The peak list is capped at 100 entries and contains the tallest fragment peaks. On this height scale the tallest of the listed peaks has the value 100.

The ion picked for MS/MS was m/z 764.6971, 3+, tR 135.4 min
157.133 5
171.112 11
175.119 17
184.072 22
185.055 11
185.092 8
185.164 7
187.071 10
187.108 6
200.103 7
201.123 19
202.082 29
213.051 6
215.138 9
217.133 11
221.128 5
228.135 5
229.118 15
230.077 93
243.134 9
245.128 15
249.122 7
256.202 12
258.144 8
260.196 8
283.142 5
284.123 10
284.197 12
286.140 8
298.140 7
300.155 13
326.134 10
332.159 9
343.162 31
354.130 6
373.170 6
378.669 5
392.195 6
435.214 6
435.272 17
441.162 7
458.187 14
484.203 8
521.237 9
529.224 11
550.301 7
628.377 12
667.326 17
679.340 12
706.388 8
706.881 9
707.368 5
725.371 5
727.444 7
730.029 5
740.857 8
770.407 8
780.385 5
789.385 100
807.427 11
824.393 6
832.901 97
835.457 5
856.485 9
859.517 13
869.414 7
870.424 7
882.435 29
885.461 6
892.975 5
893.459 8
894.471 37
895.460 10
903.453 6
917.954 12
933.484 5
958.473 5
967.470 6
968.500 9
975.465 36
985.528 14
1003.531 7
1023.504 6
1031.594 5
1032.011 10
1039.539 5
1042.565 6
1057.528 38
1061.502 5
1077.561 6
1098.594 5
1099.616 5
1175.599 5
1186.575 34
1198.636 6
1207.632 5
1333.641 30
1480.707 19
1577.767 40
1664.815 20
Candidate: NDLDAVSPFFEYSKEDIFR
Reliability: near certain, 99%
Alternative assignments: none
Error: -2.2 ppm | Explained intensity: 70% | Source protein: PLD phosphodiesterase domain-containing protein (aq_1852, O67704) | Residues: 576-594
Annotation:
171.112: int. AV
175.119: y1+
185.092: int. SP
187.071: int. DA
187.108: int. VS
201.123: int. DL-CO
202.082: a2+
213.051: b2-NH3+
217.133: int. PF-CO
229.118: int. DL
230.077: b2+
245.128: int. PF
258.144: int. KE
286.140: int. DAV
300.155: int. LDA
326.134: b3-NH3+
332.159: int. SPF
343.162: b3+
373.170: int. KED
392.195: int. PFF
435.272: y3+
441.162: b4-NH3+
458.187: b4+
521.237: int. PFFE
529.224: b5+
550.301: y4+
667.326: y10++
679.340: y5+
740.857: y11++
780.385: y12-H2O++
789.385: y12++
807.427: y6+
824.393: y13-NH3++
832.901: y13++
882.435: y14++
894.471: y7+
917.954: y15++
975.465: y16++
1023.504: y17-NH3++
1032.011: y17++
1057.528: y8+
1186.575: y9+
1333.641: y10+
1480.707: y11+
1577.767: y12+
1664.815: y13+

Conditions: Taxonomy: Aquifex aeolicus. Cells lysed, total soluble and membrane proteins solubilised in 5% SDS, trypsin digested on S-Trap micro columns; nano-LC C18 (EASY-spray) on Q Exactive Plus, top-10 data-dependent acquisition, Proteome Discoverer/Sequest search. The sample: strain: VF5; material: cells; medium: SME mineral medium with H2/CO2 and thiosulfate; time: late exponential phase; extract: soluble fraction. The sample was digested using trypsin. For these spectra the fragmentation method was HCD.